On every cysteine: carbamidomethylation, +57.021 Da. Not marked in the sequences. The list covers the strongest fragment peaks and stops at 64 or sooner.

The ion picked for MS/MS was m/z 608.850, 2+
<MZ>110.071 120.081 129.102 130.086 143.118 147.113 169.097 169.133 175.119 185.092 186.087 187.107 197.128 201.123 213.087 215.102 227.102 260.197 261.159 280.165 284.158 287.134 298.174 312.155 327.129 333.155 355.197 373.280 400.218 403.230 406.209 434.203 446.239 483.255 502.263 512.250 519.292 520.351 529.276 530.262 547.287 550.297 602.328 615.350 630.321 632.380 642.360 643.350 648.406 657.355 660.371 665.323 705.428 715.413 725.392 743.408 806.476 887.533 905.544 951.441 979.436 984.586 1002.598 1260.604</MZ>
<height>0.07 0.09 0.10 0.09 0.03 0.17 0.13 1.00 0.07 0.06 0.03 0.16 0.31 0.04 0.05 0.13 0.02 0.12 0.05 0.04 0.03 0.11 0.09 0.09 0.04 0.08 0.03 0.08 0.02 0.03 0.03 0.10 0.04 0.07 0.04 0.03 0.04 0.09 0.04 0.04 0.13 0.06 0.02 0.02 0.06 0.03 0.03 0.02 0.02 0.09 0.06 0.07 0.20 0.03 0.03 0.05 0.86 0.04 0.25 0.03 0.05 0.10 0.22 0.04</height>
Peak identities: 147.113 is y1 +K; 260.197 is y2 +L; 373.280 is y3 +L; 520.351 is y4 +F; 648.406 is y5 +Q; 705.428 is y6 +G; 806.476 is y7 +T; 905.544 is y8 +V; 1002.598 is y9 +P; 215.102 is b2 +VD; 312.155 is b3 +P; 129.102 is y1-18; 130.086 is y1-17; 887.533 is y8-18; 984.586 is y9-18; 187.107 is a2; 284.158 is a3; 169.133 is internal-PV-28; 185.092 is internal-DP-28; 186.087 is internal-GQ; 197.128 is internal-PV; 201.123 is internal-VT; 213.087 is internal-DP; 261.159 is internal-FL; 280.165 is internal-PVT-18; 287.134 is internal-TGQ; 298.174 is internal-PVT; 333.155 is internal-GQF; 355.197 is internal-PVTG; 434.203 is internal-TGQF; 446.239 is internal-GQFL; 483.255 is internal-PVTGQ; 630.321 is internal-PVTGQF; 120.081 is imm. F
Suggested sequence: VDPVTGQFLLK (near certain)
PTMs: none; Molecular formula: C57H93N13O16; Monoisotopic mass: 1215.6863 Da; Explained intensity: 78%; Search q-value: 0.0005; Residues whose order the peaks leave open: V1-D2

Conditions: Species listed for the study: Spodoptera frugiperda and Trichoplusia ni. Experimental condition: strain: Sf21; material: cells; extract: tryptic peptides, high pH reversed-phase prefractionated; method: MaxQuant Andromeda peak list, HCD FTMS. Protease: trypsin. Where isotope peaks gave a fragment's charge, it was converted to its singly charged m/z.